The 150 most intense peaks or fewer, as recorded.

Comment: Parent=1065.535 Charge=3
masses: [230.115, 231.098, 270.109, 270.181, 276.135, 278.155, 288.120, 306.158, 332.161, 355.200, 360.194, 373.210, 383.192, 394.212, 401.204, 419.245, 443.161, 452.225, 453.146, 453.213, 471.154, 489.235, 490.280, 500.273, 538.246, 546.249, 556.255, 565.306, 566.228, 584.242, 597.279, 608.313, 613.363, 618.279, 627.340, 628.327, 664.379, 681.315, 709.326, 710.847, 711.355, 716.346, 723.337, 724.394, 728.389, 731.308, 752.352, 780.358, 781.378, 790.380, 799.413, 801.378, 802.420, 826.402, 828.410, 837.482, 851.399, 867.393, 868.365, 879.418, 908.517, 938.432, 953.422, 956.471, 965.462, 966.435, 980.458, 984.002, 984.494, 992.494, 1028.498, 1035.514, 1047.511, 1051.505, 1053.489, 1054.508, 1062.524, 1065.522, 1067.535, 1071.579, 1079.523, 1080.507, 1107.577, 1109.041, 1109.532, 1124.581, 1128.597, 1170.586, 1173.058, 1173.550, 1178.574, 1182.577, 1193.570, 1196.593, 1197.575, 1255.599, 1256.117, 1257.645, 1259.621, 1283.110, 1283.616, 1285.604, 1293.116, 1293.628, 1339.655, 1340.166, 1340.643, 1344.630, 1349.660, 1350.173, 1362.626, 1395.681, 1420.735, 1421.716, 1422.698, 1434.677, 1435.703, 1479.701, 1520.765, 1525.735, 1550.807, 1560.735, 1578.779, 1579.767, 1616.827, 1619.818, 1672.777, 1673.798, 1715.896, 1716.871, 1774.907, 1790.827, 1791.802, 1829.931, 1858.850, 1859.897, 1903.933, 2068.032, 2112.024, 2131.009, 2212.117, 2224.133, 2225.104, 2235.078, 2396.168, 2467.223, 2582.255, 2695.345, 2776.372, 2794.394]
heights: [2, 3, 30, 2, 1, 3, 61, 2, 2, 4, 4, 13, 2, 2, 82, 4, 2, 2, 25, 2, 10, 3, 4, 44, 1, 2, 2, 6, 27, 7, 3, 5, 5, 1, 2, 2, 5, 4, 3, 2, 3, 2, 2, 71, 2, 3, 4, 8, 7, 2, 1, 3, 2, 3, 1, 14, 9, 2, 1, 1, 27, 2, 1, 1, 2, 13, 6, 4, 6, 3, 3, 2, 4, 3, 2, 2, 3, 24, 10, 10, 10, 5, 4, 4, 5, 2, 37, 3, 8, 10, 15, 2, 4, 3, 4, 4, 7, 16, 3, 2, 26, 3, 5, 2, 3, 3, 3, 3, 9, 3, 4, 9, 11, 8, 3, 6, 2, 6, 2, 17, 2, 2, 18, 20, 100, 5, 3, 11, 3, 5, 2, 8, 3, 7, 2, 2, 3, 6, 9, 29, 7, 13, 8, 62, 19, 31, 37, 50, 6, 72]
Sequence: [+27.9949]-TTGIVLDAGDGVTHNVPVYEGYALPHAIMR (tentative, 60%); alternatively T[+27.9949]TGIVLDAGDGVTHNVPVYEGYALPHAIMR (speculative, 15%); alternatively TT[+27.9949]GIVLDAGDGVTHNVPVYEGYALPHAIMR (speculative, 15%)
Measured neutral mass: 3193.583 Da
Ion assignments under the best match: [(231.098, "b2"), (270.109, "b3-H2O"), (270.181, "int(GIV)"), (288.120, "b3"), (306.158, "y2"), (360.194, "int(PVY)"), (373.210, "a4"), (383.192, "b4-H2O"), (401.204, "b4"), (419.245, "y3"), (452.225, "int(VTHN)"), (489.235, "int(PVYE)"), (490.280, "y4"), (500.273, "b5"), (613.363, "b6"), (627.340, "y5"), (710.847, "y12^2"), (711.355, "y12^2 isotope"), (724.394, "y6"), (728.389, "b7"), (781.378, "b16-NH3^2"), (799.413, "b8"), (837.482, "y7"), (908.517, "y8"), (984.002, "y17^2"), (1028.498, "b11"), (1062.524, "b21^2"), (1071.579, "y9"), (1128.597, "y10"), (1257.645, "y11"), (1283.110, "y24-NH3^2"), (1339.655, "y25-NH3^2"), (1340.166, "y25-NH3^2 isotope"), (1479.701, "b15"), (1578.779, "b16"), (1616.827, "y14"), (1715.896, "y15"), (1774.907, "b18"), (1829.931, "y16"), (2068.032, "y18"), (2224.133, "y20"), (2396.168, "y22"), (2467.223, "y23"), (2582.255, "y24"), (2695.345, "y25"), (2776.372, "b27"), (2794.394, "y26")]

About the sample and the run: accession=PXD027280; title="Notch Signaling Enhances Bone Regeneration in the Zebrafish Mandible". Species sampled: Danio rerio. The sample: material: regenerating mandible tissue. Digestion enzyme: trypsin. Spectrometer: Q Exactive HF. Fragments with a clear isotope pattern were recalculated as singly charged ions.